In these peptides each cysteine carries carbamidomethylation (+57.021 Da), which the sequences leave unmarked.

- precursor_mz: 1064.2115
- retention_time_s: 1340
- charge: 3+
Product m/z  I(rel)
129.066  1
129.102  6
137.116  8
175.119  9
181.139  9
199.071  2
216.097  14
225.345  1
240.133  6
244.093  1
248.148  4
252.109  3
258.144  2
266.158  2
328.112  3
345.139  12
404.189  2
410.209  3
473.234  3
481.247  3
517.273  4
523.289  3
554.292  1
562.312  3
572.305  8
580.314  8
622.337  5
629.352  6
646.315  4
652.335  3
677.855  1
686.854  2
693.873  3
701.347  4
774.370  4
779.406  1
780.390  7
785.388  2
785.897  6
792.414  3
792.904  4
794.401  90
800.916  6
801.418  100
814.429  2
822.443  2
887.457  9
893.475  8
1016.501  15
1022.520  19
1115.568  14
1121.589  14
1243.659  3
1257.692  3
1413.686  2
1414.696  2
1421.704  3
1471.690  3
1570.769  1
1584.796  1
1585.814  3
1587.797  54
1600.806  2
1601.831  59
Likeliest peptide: [Acetyl]-SLADAINTEFKNTRTNEKVELQELNDR
Estimated probability: 90%
PTMs: acetylation on the N-terminus
Precursor mass error: +7.0 ppm
Bonds covered: 11 of 26
From protein: Vimentin (VIM, P08670)
Protein's organism: Homo sapiens
Neutral mass: 3189.613 Da
Fragment assignments: 175.119: y1 | 345.139: internal-NTE | 404.189: y3 | 473.234: internal-TNEK | 517.273: y4 | 622.337: y10^2 | 646.315: y5 | 677.855: y11-H2O^2 | 686.854: y11^2 | 774.370: y6 | 794.401: y13^2 | 887.457: y7 | 1016.501: y8 | 1115.568: y9 | 1243.659: y10 | 1570.769: y13-NH3 | 1587.797: y13

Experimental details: The sample analysed here came from Homo sapiens. The study asks whether the androgen dihydrotestosterone changes the proteome of primary human proximal tubular epithelial cells, compared with estradiol and control treatment. Proteomes were quantified with a spike-in SILAC standard in 4 independent experiments, and each sample was fractionated before LC-MS. The sample: material: primary proximal tubular epithelial cells; method: SILAC spike-in (heavy reference), Q Exactive. Fragmentation by HCD.